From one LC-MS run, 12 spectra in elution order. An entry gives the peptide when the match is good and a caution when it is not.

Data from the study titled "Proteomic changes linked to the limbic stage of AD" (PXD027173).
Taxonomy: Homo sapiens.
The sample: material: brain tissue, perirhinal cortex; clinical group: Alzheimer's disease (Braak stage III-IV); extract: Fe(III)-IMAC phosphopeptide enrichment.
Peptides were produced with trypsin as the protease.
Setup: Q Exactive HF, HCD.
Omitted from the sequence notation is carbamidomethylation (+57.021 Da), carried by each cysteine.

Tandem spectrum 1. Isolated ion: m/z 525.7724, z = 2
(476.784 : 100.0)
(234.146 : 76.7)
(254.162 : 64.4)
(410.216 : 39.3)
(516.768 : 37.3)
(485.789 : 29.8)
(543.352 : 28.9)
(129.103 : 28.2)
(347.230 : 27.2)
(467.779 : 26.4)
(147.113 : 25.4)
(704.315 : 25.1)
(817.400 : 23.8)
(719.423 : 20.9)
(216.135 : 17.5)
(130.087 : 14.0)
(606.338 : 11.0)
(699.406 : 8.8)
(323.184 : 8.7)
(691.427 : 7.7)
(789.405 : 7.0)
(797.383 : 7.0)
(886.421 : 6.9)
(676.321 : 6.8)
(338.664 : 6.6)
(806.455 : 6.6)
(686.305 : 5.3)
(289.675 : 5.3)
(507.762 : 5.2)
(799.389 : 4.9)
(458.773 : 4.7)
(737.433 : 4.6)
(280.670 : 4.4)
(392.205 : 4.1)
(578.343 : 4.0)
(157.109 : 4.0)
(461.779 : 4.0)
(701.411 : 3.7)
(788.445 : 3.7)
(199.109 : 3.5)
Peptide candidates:
- RPSS(+79.97)PVISK (confidence 0.65)
- RPS(+79.97)SPVISK (confidence 0.35)
Protein match: MAP7 domain-containing protein 2 (MAP7D2, Q96T17)
Peak labels, assuming the first:
476.784,precursor-H3PO4++
234.146,y2
254.162,b2
410.216,b4-H3PO4
516.768,precursor-H2O++
543.352,y5
129.103,y1-H2O
347.230,y3
147.113,y1
704.315,b6
817.400,b7
719.423,b7-H3PO4
216.135,y2-H2O
130.087,y1-NH3
606.338,b6-H3PO4
699.406,y7-H3PO4
323.184,b3-H2O
789.405,a7
797.383,y7
886.421,b8-H2O
676.321,a6
806.455,b8-H3PO4
686.305,b6-H2O
799.389,b7-H2O

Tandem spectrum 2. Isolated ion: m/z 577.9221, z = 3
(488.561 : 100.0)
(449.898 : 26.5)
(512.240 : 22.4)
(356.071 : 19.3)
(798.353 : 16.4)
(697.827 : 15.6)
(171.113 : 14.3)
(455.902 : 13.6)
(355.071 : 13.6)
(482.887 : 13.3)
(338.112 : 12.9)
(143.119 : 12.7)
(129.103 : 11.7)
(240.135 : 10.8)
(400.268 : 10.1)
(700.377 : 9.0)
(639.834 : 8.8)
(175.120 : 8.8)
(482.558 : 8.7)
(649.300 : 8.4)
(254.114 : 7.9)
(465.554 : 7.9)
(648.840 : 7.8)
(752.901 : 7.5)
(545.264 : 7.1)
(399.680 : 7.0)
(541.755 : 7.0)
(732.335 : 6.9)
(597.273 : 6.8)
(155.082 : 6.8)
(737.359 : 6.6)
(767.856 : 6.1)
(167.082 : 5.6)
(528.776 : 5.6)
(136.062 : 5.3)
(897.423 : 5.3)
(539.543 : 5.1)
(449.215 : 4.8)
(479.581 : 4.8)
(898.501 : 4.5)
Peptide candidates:
- VAS(+79.97)PSQGQVGSSS(+79.97)PKR (confidence 0.70)
- VAS(+79.97)PSQGQVGSS(+79.97)SPKR (confidence 0.15)
- VAS(+79.97)PSQGQVGS(+79.97)SSPKR (confidence 0.10)
Protein match: Plakophilin-4 (PKP4, Q99569)
Peak labels, assuming the first:
798.353,y7
697.827,y13++
171.113,b2
338.112,b3
143.119,a2
240.135,b3-H3PO4
400.268,y3
700.377,y7-H3PO4
175.120,y1
649.300,y12++
465.554,y13+++
648.840,y13-H3PO4++
545.264,precursor-H3PO4+++
399.680,y7++
541.755,y10++
732.335,y14-H3PO4++
597.273,y11-NH3++
737.359,b8-H3PO4
767.856,y15-H3PO4++
897.423,y8
449.215,y8++

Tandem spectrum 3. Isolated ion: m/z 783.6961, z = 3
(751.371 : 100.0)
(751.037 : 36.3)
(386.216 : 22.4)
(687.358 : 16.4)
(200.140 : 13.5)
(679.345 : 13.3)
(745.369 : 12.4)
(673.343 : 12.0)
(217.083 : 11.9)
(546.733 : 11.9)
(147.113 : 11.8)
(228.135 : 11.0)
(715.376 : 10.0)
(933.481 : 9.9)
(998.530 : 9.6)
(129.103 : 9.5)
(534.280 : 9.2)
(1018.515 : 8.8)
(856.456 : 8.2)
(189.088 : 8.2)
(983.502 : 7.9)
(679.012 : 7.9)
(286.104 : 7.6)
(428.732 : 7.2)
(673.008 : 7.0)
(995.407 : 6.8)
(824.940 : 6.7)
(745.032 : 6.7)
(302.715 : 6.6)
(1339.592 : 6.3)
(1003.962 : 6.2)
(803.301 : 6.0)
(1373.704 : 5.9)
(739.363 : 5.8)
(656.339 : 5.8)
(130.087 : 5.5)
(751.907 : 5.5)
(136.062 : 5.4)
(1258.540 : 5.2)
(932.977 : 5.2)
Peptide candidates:
- SES(+79.97)TSEFKPGYSLHDTSVAVK (confidence 0.75)
- S(+79.97)ESTSEFKPGYSLHDTSVAVK (confidence 0.10)
Protein match: Probable G-protein coupled receptor 34 (GPR34, Q9UPC5)
Peak labels, assuming the first:
751.037,precursor-H3PO4+++
687.358,y13++
217.083,b2
147.113,y1
933.481,y17++ M+1
129.103,y1-H2O
856.456,y8
189.088,a2
983.502,y18++
286.104,b3-H3PO4
428.732,y8++
824.940,y15++
1373.704,y13
130.087,y1-NH3
932.977,y17++

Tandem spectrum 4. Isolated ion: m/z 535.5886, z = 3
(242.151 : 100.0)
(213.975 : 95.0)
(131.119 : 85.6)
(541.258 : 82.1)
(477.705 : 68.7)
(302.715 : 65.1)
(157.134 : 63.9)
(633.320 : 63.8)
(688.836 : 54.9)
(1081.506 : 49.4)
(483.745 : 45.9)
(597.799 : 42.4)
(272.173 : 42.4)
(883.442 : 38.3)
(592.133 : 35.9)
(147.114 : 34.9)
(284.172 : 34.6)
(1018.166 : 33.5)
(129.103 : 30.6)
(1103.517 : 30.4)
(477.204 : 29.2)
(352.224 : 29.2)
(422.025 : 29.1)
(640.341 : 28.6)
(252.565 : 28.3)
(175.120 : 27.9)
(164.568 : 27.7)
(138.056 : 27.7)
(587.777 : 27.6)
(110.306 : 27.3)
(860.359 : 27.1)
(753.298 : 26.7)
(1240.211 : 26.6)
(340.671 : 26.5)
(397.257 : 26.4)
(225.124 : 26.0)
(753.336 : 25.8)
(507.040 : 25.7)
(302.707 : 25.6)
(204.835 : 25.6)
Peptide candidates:
- LQALDT(+79.97)GWNELHK (confidence 0.99)
Mods: phosphorylation on T6
Precursor mass error: +2.7 ppm
Protein match: Spectrin beta chain, non-erythrocytic 1 (SPTBN1, Q01082)
Peak labels:
242.151,b2
541.258,y9-H3PO4++
633.320,y11-H3PO4++
1081.506,y9-H3PO4
483.745,y8-H3PO4++
597.799,y10-H3PO4++
883.442,y7
147.114,y1
284.172,y2
129.103,y1-H2O
640.341,y5
397.257,y3
225.124,b2-NH3

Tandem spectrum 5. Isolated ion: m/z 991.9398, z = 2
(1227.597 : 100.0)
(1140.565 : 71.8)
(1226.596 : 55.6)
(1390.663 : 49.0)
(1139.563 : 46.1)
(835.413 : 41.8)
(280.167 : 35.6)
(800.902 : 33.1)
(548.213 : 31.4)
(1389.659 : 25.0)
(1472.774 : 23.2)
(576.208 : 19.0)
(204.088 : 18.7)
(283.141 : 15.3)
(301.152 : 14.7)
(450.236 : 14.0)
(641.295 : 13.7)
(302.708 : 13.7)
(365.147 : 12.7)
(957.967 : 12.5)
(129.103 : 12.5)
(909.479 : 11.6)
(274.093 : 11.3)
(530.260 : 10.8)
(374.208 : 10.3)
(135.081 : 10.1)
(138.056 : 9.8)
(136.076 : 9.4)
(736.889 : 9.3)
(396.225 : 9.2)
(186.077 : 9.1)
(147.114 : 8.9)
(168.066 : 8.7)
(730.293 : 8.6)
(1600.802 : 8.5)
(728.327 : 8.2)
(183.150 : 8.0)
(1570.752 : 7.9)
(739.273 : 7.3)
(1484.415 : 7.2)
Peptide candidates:
- ESS(+79.97)PLYSPTFSDSTSAVK (confidence 0.45)
- ES(+79.97)SPLYSPTFSDSTSAVK (confidence 0.10)
Peak labels, assuming the first:
1226.596,y12
1139.563,y11
1389.659,y13
576.208,b5-H2O
129.103,y1-H2O
374.208,int. PLY
136.076,Imm-Y
147.114,y1
739.273,b6-H2O

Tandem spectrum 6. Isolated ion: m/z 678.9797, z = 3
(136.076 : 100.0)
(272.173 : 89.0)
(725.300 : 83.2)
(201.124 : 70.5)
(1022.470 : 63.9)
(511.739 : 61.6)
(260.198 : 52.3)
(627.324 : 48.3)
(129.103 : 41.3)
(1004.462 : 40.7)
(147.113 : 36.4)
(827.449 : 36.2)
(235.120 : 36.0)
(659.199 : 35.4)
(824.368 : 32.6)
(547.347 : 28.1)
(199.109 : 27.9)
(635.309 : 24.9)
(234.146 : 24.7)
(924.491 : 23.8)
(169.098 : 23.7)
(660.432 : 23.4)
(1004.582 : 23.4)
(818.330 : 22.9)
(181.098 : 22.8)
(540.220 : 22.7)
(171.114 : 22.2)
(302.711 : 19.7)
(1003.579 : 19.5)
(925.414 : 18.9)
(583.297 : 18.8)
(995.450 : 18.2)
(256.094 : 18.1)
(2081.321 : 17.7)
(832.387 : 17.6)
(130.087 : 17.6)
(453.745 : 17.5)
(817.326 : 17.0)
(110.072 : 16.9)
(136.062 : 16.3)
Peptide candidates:
- GSEGYLAATYPTVGQTS(+79.97)PR (confidence 0.85)
- GSEGYLAATYPTVGQT(+79.97)SPR (confidence 0.05)
Mods: phosphorylation on S17
Precursor mass error: +3.8 ppm
Protein match: Neurofibromin (NF1, P21359)
Peak labels, assuming the first:
136.076,Imm-Y
272.173,y2
725.300,y6
201.124,int. TV
1022.470,y9
511.739,y9++
627.324,y6-H3PO4
1004.462,y9-H2O
824.368,y7
199.109,int. PT
924.491,y9-H3PO4
181.098,int. PT-H2O
540.220,y4
171.114,int. PT-CO
925.414,y8
995.450,b10-H2O
256.094,b3-H2O
832.387,b9-H2O

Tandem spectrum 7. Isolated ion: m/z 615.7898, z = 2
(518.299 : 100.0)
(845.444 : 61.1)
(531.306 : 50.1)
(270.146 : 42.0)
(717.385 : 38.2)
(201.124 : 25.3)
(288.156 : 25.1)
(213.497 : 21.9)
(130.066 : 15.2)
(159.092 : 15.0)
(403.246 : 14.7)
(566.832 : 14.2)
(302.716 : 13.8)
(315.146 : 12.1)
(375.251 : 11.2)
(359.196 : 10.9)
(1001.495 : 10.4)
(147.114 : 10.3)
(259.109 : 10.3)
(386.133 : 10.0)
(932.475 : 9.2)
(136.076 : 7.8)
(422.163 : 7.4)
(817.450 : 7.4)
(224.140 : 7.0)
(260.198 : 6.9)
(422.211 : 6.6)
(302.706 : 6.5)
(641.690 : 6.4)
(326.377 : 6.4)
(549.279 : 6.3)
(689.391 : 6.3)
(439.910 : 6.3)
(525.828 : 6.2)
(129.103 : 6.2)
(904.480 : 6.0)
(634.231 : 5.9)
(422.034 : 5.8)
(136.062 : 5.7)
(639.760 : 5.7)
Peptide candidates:
- RFVQWQSS(+79.97)I (confidence 0.98)
Mods: phosphorylation on S8
Precursor mass error: +4.6 ppm
Protein match: Protein tweety homolog 1 (TTYH1, Q9H313)
Peak labels:
845.444,b6
531.306,b4
717.385,b5
201.124,y2-H3PO4
288.156,y3-H3PO4
159.092,Imm-W
403.246,b3
315.146,int. QW
375.251,a3
359.196,b5++
1001.495,b8-H3PO4
386.133,y3
932.475,b7
817.450,a6
689.391,a5
904.480,a7

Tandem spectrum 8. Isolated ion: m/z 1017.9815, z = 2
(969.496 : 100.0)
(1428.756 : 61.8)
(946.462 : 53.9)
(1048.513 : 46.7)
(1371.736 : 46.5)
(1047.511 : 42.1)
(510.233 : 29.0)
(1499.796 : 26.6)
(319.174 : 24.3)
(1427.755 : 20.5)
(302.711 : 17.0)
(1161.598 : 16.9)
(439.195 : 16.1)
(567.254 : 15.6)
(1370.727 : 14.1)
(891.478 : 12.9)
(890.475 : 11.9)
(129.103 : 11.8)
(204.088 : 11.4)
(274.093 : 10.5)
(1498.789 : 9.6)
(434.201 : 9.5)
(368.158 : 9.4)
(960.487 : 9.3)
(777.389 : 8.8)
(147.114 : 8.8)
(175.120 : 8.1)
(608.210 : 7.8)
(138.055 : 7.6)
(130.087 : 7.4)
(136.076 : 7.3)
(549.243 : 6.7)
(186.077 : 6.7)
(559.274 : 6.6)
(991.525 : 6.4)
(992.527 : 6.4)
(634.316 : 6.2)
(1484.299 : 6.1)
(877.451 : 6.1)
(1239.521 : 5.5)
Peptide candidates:
- S(+79.97)PSGGAAGPLLTPSQSLDGSR (confidence 0.95)
Mods: phosphorylation on S1
Precursor mass error: +3.2 ppm
Protein match: BTB/POZ domain-containing protein KCTD12 (KCTD12, Q96CX2)
Peak labels:
946.462,y9
1048.513,y10 M+1
1047.511,y10
510.233,b7-H3PO4
319.174,y3
1427.755,y14
439.195,b6-H3PO4
567.254,b8-H3PO4
1370.727,y13
891.478,b11-H3PO4 M+1
890.475,b11-H3PO4
1498.789,y15
434.201,y4
368.158,b5-H3PO4
777.389,b10-H3PO4
175.120,y1
608.210,b7
991.525,b12-H3PO4
992.527,b12-H3PO4 M+1
634.316,y6
877.451,y19-NH3++

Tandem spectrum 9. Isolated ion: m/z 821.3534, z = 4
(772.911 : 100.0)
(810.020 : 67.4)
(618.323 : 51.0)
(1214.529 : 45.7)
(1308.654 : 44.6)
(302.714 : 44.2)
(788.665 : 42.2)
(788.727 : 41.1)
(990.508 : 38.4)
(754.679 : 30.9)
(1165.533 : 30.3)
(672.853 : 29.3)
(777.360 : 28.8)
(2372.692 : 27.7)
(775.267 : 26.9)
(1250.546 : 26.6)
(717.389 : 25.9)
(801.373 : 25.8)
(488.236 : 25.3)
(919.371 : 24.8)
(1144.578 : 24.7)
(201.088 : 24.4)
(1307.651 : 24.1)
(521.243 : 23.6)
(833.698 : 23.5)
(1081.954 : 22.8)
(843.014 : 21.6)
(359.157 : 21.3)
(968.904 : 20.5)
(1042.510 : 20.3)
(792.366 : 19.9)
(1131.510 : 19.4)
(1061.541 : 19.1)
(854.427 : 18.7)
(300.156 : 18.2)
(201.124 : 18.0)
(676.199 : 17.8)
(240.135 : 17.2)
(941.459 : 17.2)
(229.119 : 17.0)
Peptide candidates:
- VSAEAEVAPVS(+79.97)PEVTQEVVEEHCAS(+79.97)PEDK (confidence 0.55)
Peak labels:
1214.529,y21-H3PO4++
488.236,y4
919.371,y15++
1081.954,y18++
968.904,y16++
854.427,b9
240.135,b3-H2O

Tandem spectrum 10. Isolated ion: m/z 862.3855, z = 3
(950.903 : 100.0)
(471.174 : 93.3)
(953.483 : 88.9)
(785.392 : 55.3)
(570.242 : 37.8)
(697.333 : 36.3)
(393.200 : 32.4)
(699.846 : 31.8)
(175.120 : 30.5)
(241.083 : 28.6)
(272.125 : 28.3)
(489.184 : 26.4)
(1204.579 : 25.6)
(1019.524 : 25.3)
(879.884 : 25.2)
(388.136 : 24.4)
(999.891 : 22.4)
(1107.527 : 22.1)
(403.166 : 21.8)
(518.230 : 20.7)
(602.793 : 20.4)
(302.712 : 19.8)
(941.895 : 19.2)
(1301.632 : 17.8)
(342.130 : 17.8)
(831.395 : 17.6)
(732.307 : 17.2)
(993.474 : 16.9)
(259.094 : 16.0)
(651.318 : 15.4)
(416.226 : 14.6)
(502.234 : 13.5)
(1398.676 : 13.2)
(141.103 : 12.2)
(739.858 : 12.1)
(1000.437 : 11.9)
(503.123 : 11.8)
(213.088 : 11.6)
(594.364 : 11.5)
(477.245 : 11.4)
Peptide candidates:
- AAEMVPDLPS(+79.97)PPM(+15.99)EAPAPASNPSGR (confidence 0.90)
Mods: phosphorylation on S10 and oxidation on M13
Precursor mass error: +0.3 ppm
Protein match: TOM1-like protein 2 (TOM1L2, Q6ZVM7)
Peak labels:
953.483,y10
785.392,y8
393.200,y8++
175.120,y1
272.125,b3
879.884,y17++
403.166,b4
993.474,b10-H3PO4
416.226,y4
502.234,b5
477.245,y10++

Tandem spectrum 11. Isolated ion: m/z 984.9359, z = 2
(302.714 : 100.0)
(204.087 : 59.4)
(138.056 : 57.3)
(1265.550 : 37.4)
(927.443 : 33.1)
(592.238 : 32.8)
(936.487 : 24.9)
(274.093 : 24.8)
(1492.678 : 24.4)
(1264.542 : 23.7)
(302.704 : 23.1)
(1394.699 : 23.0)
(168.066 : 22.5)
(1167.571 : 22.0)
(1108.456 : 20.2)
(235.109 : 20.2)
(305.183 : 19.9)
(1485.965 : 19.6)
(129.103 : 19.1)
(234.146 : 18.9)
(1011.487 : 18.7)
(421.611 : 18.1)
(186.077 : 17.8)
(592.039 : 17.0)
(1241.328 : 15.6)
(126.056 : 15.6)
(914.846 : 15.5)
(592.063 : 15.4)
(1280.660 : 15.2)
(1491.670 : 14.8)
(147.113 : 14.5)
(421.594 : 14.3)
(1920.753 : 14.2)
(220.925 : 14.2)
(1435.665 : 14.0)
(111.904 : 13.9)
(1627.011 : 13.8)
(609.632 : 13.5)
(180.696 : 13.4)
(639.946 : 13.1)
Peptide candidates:
- DFSGAGGIGVFSESS(+79.97)SVASK (confidence 0.30)
- DFSGAGGIGVFSES(+79.97)SSVASK (confidence 0.25)
- DFSGAGGIGVFSESSS(+79.97)VASK (confidence 0.20)
- DFSGAGGIGVFS(+79.97)ESSSVASK (confidence 0.15)
Protein match: Sodium channel protein type 2 subunit alpha (SCN2A, Q99250)
Peak labels, assuming the first:
592.238,b7
1492.678,y15 M+1
1264.542,y12
1108.456,y10
235.109,a2
305.183,y3
129.103,y1-H2O
234.146,y2
1491.670,y15
147.113,y1

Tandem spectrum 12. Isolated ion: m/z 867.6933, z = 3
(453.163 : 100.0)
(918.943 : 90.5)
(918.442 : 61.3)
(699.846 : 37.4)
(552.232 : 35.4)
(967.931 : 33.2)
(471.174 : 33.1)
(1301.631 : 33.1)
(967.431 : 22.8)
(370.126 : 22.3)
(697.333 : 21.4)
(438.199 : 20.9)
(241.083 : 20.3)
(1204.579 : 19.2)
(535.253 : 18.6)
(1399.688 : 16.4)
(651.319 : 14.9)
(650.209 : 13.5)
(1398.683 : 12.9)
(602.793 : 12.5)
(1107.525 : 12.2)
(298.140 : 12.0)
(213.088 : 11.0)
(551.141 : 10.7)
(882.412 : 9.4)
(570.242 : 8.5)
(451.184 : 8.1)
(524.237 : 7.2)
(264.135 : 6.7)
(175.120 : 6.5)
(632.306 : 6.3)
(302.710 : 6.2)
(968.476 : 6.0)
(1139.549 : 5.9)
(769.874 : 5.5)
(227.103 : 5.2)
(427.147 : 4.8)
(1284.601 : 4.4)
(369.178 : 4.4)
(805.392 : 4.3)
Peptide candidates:
- (+42.01)-S(+79.97)EETVPEAAS(+79.97)PPPPQGQPYFDR (confidence 0.99)
Mods: acetylation on the N-terminus, phosphorylation on S1 and phosphorylation on S10
Precursor mass error: +2.7 ppm
Protein match: Beta-adducin (ADD2, P35612)
Peak labels:
918.943,y17-H3PO4++ M+1
918.442,y17-H3PO4++
699.846,y12++
967.931,y17++ M+1
471.174,b4-H3PO4
1301.631,y11
967.431,y17++
370.126,b3-H3PO4
697.333,y5
241.083,b2-H3PO4
1204.579,y10
1399.688,y12 M+1
651.319,y11++
650.209,b5-H2O
1398.683,y12
602.793,y10++
1107.525,y9
298.140,int. PEA
551.141,b4-H2O
882.412,y7
570.242,b5-H3PO4
175.120,y1
769.874,y14-H3PO4++
227.103,int. PE
1284.601,y11-NH3
369.178,int. PEAA
805.392,y15-H3PO4++